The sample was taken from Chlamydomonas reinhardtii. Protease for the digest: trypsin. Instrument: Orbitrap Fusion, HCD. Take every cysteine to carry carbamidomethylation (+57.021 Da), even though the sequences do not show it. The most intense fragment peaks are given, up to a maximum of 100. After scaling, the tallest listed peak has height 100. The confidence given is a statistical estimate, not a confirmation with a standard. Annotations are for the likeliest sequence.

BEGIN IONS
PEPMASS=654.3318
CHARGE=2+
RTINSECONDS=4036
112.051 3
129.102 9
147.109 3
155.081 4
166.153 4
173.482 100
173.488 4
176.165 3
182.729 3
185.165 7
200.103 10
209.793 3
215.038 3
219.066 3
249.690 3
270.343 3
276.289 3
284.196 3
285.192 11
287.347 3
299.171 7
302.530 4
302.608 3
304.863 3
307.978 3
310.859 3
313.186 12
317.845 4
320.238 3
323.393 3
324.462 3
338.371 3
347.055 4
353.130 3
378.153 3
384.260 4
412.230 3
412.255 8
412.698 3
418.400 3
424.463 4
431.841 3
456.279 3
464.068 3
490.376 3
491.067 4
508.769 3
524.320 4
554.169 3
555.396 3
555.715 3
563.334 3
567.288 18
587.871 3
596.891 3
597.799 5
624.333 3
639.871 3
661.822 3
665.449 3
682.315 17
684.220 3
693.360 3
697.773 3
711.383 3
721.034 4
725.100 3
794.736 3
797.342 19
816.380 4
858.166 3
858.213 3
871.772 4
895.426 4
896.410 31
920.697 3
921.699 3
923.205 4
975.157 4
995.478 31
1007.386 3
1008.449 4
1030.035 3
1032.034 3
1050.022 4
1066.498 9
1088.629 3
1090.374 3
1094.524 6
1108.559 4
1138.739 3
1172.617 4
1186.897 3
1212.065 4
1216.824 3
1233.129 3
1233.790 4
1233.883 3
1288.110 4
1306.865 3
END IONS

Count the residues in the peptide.
The peptide is 13 residues long.

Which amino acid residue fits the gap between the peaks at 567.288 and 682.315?
Observed difference: 115.027. Matching residue: asparagine (N) with deamidation. Residue mass: 115.027.

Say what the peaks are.
y5 567.288, y6 682.315, y7 797.342, y8 896.410, y9 995.478, y10 1108.559, b3 200.103, b4 313.186, b5 412.255, a4 285.192, a5 384.260, int AIV 284.196

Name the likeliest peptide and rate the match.
  AGAIVVDN[+0.9840]SSAFR | 0.99

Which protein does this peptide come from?
aspartate-semialdehyde dehydrogenase (CHLRE_09g389689v5, A8J173), residues 118 to 130.

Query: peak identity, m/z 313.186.
The ion observed at m/z 313.186 is b4. It represents the first 4 residues (AGAI), charge 1+.

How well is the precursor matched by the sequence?
The deviation from the calculated m/z of 654.3331 is -2.0 ppm.